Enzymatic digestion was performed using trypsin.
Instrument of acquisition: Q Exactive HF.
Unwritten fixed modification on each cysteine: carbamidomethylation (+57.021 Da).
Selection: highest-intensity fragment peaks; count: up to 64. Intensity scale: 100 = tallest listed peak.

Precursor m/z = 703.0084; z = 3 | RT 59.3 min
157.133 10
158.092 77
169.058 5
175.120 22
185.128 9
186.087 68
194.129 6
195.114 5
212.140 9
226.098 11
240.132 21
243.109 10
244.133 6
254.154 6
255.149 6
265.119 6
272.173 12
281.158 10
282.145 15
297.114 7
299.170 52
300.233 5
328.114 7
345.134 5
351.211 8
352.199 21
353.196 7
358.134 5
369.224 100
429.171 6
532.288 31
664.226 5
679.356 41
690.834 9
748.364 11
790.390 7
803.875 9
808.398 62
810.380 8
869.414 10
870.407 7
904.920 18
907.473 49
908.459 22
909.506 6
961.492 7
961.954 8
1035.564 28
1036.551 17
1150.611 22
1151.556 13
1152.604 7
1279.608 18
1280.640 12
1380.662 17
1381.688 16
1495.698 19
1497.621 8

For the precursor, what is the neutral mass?
The value is 2106.003 Da, the product of (m/z − 1.00728) and 3.

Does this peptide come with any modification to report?
None.

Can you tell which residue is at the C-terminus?
Arginine, i.e. R.

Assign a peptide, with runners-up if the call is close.
NAIANQDTEDKVEFYPPR
Estimated confidence: highly likely

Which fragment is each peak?
175.120: y1 +R; 272.173: y2 +P; 369.224: y3 +P; 532.288: y4 +Y; 679.356: y5 +F; 808.398: y6 +E; 907.473: y7 +V; 1035.564: y8 +K; 1150.611: y9 +D; 1279.608: y10 +E; 1380.662: y11 +T; 690.834: y11++; 1495.698: y12 +D; 748.364: y12++; 869.414: y14++ +NQ; 904.920: y15++ +A; 186.087: b2 +NA; 299.170: b3 +I; 255.149: y2-NH3; 790.390: y6-H2O; 803.875: y13-NH3++; 169.058: b2-NH3; 281.158: b3-H2O; 282.145: b3-NH3; 352.199: b4-H2O; 810.380: b8-H2O; 158.092: a2; 157.133: int. AI-CO; 185.128: int. AI; 195.114: int. PP; 243.109: int. NQ; 358.134: int. NQD; 429.171: int. ANQD

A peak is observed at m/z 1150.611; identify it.
What appears at m/z 1150.611 is y9, namely the last 9 residues (DKVEFYPPR), charge 1+.

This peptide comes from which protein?
Valine--tRNA ligase (valS, Q97S45, Streptococcus pneumoniae), residues 371 to 388.

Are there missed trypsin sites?
1 in total, after K11.

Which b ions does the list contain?
b2 and b3.